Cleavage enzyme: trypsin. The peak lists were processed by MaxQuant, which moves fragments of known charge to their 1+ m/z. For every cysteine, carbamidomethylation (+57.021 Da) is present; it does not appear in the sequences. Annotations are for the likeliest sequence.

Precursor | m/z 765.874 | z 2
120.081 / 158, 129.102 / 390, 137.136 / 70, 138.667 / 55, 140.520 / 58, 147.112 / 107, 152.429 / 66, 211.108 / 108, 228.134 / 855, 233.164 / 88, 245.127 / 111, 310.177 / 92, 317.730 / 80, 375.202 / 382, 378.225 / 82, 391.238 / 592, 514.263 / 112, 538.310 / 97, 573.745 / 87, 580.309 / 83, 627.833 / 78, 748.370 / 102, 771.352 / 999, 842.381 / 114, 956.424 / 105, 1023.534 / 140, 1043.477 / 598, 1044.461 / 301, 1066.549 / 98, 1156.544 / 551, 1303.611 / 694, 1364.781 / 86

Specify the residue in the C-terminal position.
It is lysine (K).

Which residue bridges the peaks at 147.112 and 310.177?
The separation is 163.065, consistent with tyrosine (Y) at residue mass 163.063.

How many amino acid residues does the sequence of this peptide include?
Its length is 13 residues.

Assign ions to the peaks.
120.081 is imm. F; 129.102 is y(1)-H2O+; 147.112 is y(1)+; 211.108 is b(2)-NH3+; 228.134 is b(2)+; 310.177 is y(2)+; 375.202 is b(3)+; 514.263 is y(4)+; 771.352 is y(6)+; 842.381 is y(7)+; 956.424 is y(8)+; 1043.477 is y(9)+; 1156.544 is y(10)+; 1303.611 is y(11)+

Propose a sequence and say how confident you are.
VQFISNAPCGFYK
Conf.: 85%
Other contenders: VQFLSNAPCGFYK - 10%
The I/L forms fit the peaks equally well.

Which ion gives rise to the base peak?
For m/z 771.352, the assignment is y(6)+: the last 6 residues (PCGFYK), charge 1+.